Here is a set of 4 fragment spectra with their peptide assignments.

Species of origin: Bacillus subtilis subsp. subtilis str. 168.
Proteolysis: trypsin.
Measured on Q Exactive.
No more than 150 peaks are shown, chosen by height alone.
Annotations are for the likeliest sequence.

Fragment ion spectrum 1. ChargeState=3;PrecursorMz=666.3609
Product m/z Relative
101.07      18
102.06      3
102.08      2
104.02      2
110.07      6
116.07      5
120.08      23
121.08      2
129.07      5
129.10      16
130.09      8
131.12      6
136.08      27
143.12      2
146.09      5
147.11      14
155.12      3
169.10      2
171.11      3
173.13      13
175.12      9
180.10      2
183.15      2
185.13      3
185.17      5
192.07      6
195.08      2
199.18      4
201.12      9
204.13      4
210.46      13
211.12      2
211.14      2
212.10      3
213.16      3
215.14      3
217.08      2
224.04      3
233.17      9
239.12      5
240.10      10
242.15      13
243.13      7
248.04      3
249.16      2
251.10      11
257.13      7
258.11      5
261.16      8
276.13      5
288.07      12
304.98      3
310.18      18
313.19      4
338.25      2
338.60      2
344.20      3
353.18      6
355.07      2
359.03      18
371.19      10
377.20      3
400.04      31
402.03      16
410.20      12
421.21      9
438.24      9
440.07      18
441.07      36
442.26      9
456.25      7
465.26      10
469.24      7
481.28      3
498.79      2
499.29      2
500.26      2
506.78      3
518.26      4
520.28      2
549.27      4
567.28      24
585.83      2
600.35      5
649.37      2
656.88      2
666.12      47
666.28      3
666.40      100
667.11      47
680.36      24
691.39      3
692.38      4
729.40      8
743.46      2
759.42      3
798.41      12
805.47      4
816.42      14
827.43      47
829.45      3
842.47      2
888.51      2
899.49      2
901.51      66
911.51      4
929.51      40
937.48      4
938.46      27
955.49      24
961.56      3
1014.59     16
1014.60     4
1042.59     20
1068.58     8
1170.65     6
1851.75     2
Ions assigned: 147.11: y1, 310.18: y2, 438.24: y3, 567.28: y4, 680.36: y5, 827.43: y6, 955.49: y7, 1068.58: y8, 201.12: b2, 600.35: b5, 729.40: b6, 816.42: b7, 929.51: b8, 465.26: b8^2, 1042.59: b9, 1170.65: b10, 585.83: b10^2, 129.10: y1-H2O, 130.09: y1-NH3, 421.21: y3-NH3, 549.27: y4-H2O, 937.48: y7-H2O, 938.46: y7-NH3, 469.24: y7-H2O^2, 798.41: b7-H2O, 456.25: b8-H2O^2, 173.13: a2, 901.51: a8, 1014.59: a9, 215.14: internal IE-CO, 217.08: internal ES, 233.17: internal FI-CO, 240.10: internal EQ-H2O, 242.15: internal IQ, 243.13: internal IE, 258.11: internal EQ, 261.16: internal FI, 276.13: internal QF, 353.18: internal IEQ-H2O, 371.19: internal IEQ, 518.26: internal QFIE, 101.07: imm(Q), 102.06: imm(E), 120.08: imm(F), 136.08: imm(Y), 102.08: imm(Q) iso1, 121.08: imm(F) iso1
Peptide: LSKRDESIIQFIEQYK - almost certain
Calculated monoisotopic mass: 1996.0629 Da
Intensity explained: 53%
Cleavages seen: 12 of 15

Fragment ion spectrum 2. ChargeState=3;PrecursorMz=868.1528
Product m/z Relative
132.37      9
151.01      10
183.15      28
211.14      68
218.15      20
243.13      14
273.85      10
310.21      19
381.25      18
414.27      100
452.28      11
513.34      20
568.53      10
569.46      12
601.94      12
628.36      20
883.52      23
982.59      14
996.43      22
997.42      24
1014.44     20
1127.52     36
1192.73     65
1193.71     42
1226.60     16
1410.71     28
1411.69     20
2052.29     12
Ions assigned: 218.15: y2, 414.27: y4, 513.34: y5, 628.36: y6, 883.52: y9, 982.59: y10, 1192.73: y12, 1014.44: b11, 1127.52: b12, 1226.60: b13, 1410.71: b15, 996.43: b11-H2O, 183.15: internal PL-CO, 211.14: internal PL, 310.21: internal PLV, 381.25: internal VLAP, 452.28: internal PLVAA
Peptide: HSTGGVGDTTTLVLAPLVAALDVPVAK - highly likely
Calculated monoisotopic mass: 2601.4378 Da
Intensity explained: 75%
Cleavages seen: 10 of 26

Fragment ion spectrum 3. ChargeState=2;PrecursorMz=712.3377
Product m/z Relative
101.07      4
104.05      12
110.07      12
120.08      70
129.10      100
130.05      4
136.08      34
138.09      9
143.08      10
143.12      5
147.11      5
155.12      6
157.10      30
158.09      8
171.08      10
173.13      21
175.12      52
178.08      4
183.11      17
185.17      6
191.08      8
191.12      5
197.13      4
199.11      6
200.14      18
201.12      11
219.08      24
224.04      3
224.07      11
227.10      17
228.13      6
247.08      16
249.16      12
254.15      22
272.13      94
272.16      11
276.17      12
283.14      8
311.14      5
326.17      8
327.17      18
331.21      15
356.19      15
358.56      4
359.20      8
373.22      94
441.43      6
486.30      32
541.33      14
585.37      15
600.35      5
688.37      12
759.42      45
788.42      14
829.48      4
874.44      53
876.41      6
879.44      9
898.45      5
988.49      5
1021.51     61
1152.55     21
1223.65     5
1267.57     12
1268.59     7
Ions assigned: 175.12: y1, 276.17: y2, 373.22: y3, 486.30: y4, 585.37: y5, 759.42: y6, 874.44: y7, 1021.51: y8, 1152.55: y9, 157.10: b2, 272.13: b3, 158.09: y1-NH3, 356.19: y3-NH3, 129.10: a2, 199.11: internal PT, 219.08: internal DM-CO, 247.08: internal DM, 104.05: imm(M), 120.08: imm(F)
Peptide: GVDMFDC[+71.0371]VLPTR - highly likely

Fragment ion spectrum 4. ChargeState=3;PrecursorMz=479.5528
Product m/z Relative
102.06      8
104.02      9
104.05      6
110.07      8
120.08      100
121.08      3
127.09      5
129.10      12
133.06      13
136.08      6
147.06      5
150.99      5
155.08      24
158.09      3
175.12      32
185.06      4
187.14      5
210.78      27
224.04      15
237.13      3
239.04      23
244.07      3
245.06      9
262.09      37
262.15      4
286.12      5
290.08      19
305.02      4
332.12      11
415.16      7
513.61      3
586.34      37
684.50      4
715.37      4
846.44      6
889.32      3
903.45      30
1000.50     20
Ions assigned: 175.12: y1, 586.34: y4, 846.44: y6, 903.45: y7, 1000.50: y8, 290.08: b2, 158.09: y1-NH3, 262.09: a2, 127.09: internal PG-CO, 155.08: internal PG, 286.12: internal PGM, 415.16: internal PGME, 102.06: imm(E), 104.05: imm(M), 120.08: imm(F), 121.08: imm(F) iso1
Peptide: DC[+71.0371]FPGMEPWKR - highly likely